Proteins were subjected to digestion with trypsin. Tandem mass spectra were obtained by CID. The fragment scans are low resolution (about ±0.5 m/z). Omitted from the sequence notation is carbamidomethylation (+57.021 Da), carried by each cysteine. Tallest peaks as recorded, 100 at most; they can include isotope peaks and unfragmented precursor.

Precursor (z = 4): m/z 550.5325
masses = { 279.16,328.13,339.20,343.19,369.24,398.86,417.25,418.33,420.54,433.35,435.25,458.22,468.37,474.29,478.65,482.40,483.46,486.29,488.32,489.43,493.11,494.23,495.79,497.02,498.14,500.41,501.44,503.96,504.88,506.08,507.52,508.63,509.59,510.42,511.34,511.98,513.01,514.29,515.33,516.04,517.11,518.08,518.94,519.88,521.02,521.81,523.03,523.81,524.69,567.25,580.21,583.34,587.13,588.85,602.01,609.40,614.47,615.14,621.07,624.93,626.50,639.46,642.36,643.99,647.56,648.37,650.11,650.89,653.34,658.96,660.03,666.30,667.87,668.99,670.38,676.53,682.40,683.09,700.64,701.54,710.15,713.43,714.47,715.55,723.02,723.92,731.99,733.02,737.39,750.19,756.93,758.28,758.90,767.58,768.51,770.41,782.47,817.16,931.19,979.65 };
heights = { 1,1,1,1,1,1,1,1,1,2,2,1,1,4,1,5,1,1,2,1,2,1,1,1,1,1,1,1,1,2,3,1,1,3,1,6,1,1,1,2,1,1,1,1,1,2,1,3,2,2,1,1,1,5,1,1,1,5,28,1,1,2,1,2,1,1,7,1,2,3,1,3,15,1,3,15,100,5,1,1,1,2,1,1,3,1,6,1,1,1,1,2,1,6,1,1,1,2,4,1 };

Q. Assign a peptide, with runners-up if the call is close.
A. GPPSPMVAQGTQTPHRPSTPR
Reliability: 0.99

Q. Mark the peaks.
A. 474.29 [y_8++] | 639.46 [y_11++] | 667.87 [y_12++] | 731.99 [y_13++] | 767.58 [y_14++] | 931.19 [y_17++] | 621.07 [y_17+++] | 650.11 [y_18+++] | 682.40 [y_19+++] | 666.30 [b_7] | 658.96 [y_12-H2O++] | 723.02 [y_13-H2O++] | 676.53 [y_19-H2O+++]

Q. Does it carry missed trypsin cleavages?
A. There are none.

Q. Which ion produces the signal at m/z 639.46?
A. That peak, m/z 639.46, is y_11++: the last 11 residues (TQTPHRPSTPR), charge 2+.